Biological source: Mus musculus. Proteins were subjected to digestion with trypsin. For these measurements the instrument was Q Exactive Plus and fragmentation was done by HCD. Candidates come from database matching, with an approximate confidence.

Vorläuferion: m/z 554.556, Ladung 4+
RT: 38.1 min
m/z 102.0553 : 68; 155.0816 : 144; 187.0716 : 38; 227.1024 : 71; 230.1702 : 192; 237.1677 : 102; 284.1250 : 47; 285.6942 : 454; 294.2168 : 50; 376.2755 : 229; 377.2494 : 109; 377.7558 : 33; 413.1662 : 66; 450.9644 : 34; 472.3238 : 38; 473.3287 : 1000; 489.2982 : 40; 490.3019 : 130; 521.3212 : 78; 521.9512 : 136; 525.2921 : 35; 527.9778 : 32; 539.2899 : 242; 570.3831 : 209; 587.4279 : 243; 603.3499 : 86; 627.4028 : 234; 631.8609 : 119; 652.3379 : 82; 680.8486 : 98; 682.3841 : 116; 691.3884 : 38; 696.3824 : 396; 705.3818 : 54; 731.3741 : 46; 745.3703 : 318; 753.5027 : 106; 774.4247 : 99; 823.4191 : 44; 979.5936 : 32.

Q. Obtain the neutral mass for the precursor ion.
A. Applying (m/z − 1.00728) × 4 yields 2214.195 Da.

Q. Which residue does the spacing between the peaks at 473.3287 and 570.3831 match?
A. Between the peaks lies a gap of 97.0544, matching proline (P), for which the residue mass is 97.0528.

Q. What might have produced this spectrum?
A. (+229.16)-K(+229.16)PS(+79.97)PEPEGEVGPPK(+229.16) (prob. 99%)

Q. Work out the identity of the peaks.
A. 102.0553 imm E; 155.0816 internal GP; 187.0716 internal EG; 227.1024 internal PE; 230.1702 intact tag; 237.1677 y2(2+); 284.1250 internal PEG; 285.6942 y3(2+); 294.2168 b1(2+); 376.2755 y1; 413.1662 internal EPEG; 473.3287 y2; 490.3019 b5-H3PO4(2+); 539.2899 b5(2+); 570.3831 y3; 587.4279 b1; 603.3499 b7-H3PO4(2+); 627.4028 y4; 631.8609 b8-H3PO4(2+); 652.3379 b7(2+); 680.8486 b8(2+); 696.3824 b9-H3PO4(2+); 745.3703 b9(2+); 753.5027 b3-H3PO4; 774.4247 b11-H3PO4(2+); 823.4191 b11(2+); 979.5936 b5-H3PO4

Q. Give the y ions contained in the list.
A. y1, y2, y3 and y4.

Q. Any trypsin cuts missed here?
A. It has none.

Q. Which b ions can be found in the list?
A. b1, b5, b7, b8, b9 and b11.

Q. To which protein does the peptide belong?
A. Interferon regulatory factor 2-binding protein 2 (Irf2bp2, E9Q1P8), residues 341 to 354.